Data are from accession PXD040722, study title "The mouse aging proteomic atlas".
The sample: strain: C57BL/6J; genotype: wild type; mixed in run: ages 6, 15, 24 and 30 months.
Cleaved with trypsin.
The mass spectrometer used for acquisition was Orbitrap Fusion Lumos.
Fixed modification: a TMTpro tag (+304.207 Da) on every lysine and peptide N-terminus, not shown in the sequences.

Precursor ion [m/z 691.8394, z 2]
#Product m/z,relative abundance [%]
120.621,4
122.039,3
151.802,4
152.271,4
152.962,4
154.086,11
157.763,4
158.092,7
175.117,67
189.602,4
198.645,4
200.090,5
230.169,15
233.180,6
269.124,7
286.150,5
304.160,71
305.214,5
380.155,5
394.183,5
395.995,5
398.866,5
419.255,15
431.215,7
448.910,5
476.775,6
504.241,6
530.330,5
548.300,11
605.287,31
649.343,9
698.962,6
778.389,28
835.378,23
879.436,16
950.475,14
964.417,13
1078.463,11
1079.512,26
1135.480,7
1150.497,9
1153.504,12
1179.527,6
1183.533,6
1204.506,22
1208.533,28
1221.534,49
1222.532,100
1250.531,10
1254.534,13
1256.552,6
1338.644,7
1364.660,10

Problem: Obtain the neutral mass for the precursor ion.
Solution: Take the m/z, subtract 1.00728, multiply what remains by 2, and you get 1381.664 Da.

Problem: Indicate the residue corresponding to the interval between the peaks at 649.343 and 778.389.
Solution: The gap is 129.046, which matches glutamate (E), residue mass 129.043.

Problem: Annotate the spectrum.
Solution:
- y1, 175.117
- y2, 304.160
- y4, 504.241
- y5, 605.287
- y7, 835.378
- y8, 964.417
- b1, 419.255
- b2, 548.300
- b3, 649.343
- b4, 778.389
- b5, 879.436
- b6, 950.475
- b7, 1079.512
- y1-NH3, 158.092
- y2-H2O, 286.150
- whole tag, 305.214

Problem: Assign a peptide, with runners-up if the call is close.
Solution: NETETAEER
Reliability: firm, 99%

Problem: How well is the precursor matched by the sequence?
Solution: The m/z calculates to 691.8396, so the error is -0.2 ppm.

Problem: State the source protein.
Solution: Golgb1 protein (Golgb1, B2RWW2), residues 2677 to 2685.

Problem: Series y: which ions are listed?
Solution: y1, y2, y4, y5, y7 and y8.